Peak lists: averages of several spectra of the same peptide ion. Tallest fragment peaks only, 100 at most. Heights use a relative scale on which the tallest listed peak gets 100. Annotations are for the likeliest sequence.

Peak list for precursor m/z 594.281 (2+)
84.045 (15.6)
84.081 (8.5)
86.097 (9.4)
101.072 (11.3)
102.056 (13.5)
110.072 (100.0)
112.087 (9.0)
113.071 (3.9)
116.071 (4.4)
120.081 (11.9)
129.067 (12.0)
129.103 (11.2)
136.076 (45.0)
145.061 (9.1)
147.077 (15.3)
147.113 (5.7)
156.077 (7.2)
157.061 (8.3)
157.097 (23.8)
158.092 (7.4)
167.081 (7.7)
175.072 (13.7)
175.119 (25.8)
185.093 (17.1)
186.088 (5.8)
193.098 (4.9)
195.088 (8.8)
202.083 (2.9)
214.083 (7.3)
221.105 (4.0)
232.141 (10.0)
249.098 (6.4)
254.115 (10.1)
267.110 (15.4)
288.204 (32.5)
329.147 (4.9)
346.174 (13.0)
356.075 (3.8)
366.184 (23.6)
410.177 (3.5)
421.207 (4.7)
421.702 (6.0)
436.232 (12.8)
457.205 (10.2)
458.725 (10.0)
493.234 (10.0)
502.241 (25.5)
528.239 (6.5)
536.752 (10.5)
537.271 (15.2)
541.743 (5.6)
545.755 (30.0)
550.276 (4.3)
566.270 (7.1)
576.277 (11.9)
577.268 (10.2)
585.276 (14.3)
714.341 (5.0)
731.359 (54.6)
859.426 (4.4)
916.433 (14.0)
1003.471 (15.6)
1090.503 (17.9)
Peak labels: 175.12 = y1+, 232.14 = y2+, 436.23 = y4+, 731.36 = y7+, 366.18 = y7++, 859.43 = y8+, 916.43 = y9+, 458.73 = y9++, 1003.47 = y10+, 502.24 = y10++, 1090.50 = y11+, 545.76 = y11++, 185.09 = b2+, 329.15 = b4+, 457.21 = b5+, 158.09 = y1-NH3+, 577.27 = y6-NH3+, 714.34 = y7-NH3+, 421.21 = y8-H2O++, 421.70 = y8-NH3++, 493.23 = y10-H2O++, 536.75 = y11-H2O++, 167.08 = b2-H2O+, 254.12 = b3-H2O+, 157.10 = a2+, 585.28 = precursor-H2O++, 145.06 = internal-SG, 147.08 = internal-SS-CO, 157.06 = internal-SS-H2O, 175.07 = internal-SS, 186.09 = internal-GQ, 195.09 = internal-HG, 410.18 = internal-SGQH, 84.05 = Imm-Q-NH3, 101.07 = Imm-Q, 110.07 = Imm-H, 112.09 = Imm-R-NH3, 120.08 = Imm-F
Possible peptides:
1. PSSGQHGTGFGR	99%
Theoretical neutral mass: 1186.5479 Da | Share of listed intensity explained: 70% | From protein: Hornerin (HRNR, Q86YZ3) | Location: 437-448 | Taxon: Homo sapiens | Order not fixed by the main ion series: H6-T8, G9-F10

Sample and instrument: The sample is from Homo sapiens. The spectra were recorded with HCD fragmentation.